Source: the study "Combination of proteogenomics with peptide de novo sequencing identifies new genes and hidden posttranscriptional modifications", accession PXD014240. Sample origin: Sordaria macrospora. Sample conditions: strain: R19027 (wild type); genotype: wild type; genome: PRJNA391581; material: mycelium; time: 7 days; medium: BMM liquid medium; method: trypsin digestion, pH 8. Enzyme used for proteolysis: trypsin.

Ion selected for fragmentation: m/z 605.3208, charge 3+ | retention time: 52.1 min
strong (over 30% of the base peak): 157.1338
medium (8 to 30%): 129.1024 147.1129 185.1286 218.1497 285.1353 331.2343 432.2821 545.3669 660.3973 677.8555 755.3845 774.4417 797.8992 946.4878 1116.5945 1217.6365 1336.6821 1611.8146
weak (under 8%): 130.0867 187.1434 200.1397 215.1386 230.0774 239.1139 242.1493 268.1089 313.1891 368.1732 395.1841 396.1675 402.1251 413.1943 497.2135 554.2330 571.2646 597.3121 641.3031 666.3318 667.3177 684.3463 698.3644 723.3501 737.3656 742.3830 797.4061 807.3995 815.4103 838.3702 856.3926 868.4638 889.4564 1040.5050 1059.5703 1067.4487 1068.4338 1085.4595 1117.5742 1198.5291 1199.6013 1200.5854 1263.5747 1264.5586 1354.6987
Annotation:
157.1338	a2
1611.8146	y15-18
432.2821	y4
1217.6365	y12
946.4878	y9
218.1497	y2
1116.5945	y11
185.1286	b2
545.3669	y5
774.4417	y7
285.1353	FH internal
147.1129	y1
1336.6821	y13-18
677.8555	y13^2
660.3973	y6
331.2343	y3
129.1024	y1-18
755.3845	b7
413.1943	QFH internal
889.4564	y8
130.0867	y1-17
868.4638	b8
815.4103	y15^2
239.1139	HT internal
313.1891	b3
215.1386	IT internal
230.0774	DN internal
1059.5703	y10
402.1251	GDND internal
1354.6987	y13
1040.5050	b10
742.3830	y14-18^2
737.3656	b7-18
698.3644	b6
597.3121	b5
242.1493	IQ internal
200.1397	y2-18
187.1434	IT-28 internal
Leading candidate: AIQFHTGLGDNDITLAK
How sure: 0.99
Competing matches: none
PTMs: none; Formula: C80H128N22O26; Calculated mass: 1812.9370 Da; Mass error: +2.0 ppm; Intensity explained: 84%; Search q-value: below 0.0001; Precursor neutral mass: 1812.941 Da; Order taken from the database: A1-I2